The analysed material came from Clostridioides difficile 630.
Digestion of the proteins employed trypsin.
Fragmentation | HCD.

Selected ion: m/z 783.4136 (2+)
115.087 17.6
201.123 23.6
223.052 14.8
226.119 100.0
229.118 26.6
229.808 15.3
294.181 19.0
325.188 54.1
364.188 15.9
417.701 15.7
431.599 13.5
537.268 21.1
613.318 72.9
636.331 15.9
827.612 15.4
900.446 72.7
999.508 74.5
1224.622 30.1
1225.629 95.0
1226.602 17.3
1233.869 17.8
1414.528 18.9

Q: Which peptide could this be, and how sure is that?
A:
* LDIPQVTYVQDFK [99%]

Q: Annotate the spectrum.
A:
- a2, 201.123
- b2, 229.118
- y2, 294.181
- internal-PQV, 325.188
- internal-VTY, 364.188
- y4, 537.268
- y5, 636.331
- y7, 900.446
- y8, 999.508
- y10, 1224.622